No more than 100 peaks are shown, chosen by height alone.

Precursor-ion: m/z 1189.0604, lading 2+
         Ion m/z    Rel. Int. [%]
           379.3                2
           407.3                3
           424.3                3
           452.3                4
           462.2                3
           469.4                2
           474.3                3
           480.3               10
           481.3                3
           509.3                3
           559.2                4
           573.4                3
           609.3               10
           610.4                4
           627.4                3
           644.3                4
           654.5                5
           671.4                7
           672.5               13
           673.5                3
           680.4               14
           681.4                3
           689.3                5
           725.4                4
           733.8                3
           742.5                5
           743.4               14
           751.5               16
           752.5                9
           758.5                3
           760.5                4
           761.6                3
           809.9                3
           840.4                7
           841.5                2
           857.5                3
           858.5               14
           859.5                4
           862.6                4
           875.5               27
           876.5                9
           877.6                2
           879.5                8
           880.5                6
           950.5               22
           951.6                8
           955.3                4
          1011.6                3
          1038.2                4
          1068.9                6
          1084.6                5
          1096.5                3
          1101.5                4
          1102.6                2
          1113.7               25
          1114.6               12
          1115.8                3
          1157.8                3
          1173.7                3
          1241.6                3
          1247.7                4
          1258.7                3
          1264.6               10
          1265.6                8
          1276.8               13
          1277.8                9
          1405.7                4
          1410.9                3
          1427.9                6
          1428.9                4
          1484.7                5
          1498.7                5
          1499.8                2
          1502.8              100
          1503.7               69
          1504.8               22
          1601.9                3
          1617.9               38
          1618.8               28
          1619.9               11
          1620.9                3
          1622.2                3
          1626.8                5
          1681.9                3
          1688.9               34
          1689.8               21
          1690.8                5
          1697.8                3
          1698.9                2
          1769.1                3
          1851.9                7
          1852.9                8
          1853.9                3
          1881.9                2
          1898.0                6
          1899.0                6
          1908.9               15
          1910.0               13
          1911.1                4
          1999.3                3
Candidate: GLANLGYADPEYYAQAAETGFR
Conf.: firm, 99%
Modifications: none
Elemental formula: C107H153N27O35
Calculated monoisotopic mass: 2376.1022 Da
Matched intensity: 81%
Protein: RNA-editing substrate-binding complex 8 protein HEAT repeats domain-containing protein (Tb10.6k15.0150, Q389W4)
Measured neutral mass: 2376.106 Da
Assignments: 1502.8: y13; 1503.7: y13 13C; 1617.9: y14; 1688.9: y15; 1618.8: y14 13C; 875.5: b9; 1113.7: y10; 950.5: y9; 1689.8: y15 13C; 751.5: y7; 1908.9: y17; 680.4: y6; 858.5: b9-17; 743.4: b8-17; 672.5: b7-17; 1276.8: y11; 1910.0: y17 13C; 1114.6: y10 13C; 609.3: y5; 480.3: y4; 1264.6: b12; 752.5: y7 13C; 876.5: b9 13C; 1277.8: y11 13C; 951.6: y9 13C; 1265.6: b12 13C; 879.5: y8; 1852.9: y16 13C; 1851.9: y16; 671.4: b7-18; 1899.0: b18 13C; 1898.0: b18; 1626.8: b15; 1498.7: b14; 689.3: b7; 1484.7: y13-18; 1084.6: b11-17; 742.5: b8-18; 1405.7: y12; 1101.5: b11; 859.5: b9-17 13C; 1247.7: b12-17; 610.4: y5 13C; 452.3: b5-17; 862.6: y8-17; 760.5: b8; 509.3: b6-17; 681.4: y6 13C; 1697.8: b16; 857.5: b9-18; 673.5: b7-17 13C; 481.3: y4 13C; 1011.6: y18^2; 1096.5: y10-17; 1258.7: y11-18; 379.3: y3; 1698.9: b16 13C; 469.4: b5; 1499.8: b14 13C; 1102.6: b11 13C

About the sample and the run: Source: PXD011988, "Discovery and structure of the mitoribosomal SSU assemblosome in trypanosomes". Sample species: Trypanosoma brucei brucei TREU927. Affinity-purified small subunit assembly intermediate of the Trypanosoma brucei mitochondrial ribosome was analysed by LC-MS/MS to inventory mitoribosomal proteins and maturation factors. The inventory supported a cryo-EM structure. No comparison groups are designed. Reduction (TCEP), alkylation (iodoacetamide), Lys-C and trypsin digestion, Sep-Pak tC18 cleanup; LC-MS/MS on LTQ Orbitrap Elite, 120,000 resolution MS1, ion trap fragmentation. Conditions of this sample: strain: TREU927; material: affinity-purified mitoribosomal small subunit assembly intermediate. The sample was digested using trypsin. Spectra from LTQ Orbitrap Elite. Low-resolution MS/MS; allow 0.5 m/z on fragment masses.